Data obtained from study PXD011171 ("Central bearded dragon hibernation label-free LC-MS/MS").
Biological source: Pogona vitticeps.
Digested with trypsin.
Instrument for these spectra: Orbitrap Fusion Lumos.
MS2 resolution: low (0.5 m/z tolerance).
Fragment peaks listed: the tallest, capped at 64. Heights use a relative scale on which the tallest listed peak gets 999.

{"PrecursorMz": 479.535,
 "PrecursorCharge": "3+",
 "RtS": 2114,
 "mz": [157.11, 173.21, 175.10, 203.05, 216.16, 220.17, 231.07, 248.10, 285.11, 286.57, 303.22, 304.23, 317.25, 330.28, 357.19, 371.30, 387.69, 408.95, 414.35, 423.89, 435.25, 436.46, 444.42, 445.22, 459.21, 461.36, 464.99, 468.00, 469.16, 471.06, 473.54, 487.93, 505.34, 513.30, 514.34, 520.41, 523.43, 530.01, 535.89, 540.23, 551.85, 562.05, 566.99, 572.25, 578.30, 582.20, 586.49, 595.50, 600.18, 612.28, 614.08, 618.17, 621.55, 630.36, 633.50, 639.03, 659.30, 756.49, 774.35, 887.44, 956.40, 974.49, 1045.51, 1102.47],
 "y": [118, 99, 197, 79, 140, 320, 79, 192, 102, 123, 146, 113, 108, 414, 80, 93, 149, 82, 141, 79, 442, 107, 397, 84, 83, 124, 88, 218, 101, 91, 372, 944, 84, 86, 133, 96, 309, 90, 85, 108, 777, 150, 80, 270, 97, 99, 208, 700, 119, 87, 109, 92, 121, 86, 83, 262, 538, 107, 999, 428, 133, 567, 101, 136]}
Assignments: 157.11 [y1-H2O]; 175.10 [y1]; 220.17 [a2]; 231.07 [b2-NH3]; 248.10 [b2]; 304.23 [y2]; 330.28 [y5++]; 387.69 [y6++]; 435.25 [y3]; 444.42 [y7++]; 473.54 [p-H2O+++]; 487.93 [y8++]; 523.43 [y9++]; 551.85 [y10++]; 572.25 [y4]; 595.50 [y11++]; 639.03 [y12++]; 659.30 [y5]; 774.35 [y6]; 887.44 [y7]; 956.40 [y8-H2O]; 974.49 [y8]; 1045.51 [y9]; 1102.47 [y10]
Ranking:
1. C(cam)SSGASLDSHMER	0.99
Chemical formula: C54H89N19O23S2
Explained intensity: 68%
Bonds covered: 12 of 12
Measured neutral mass: 1435.583 Da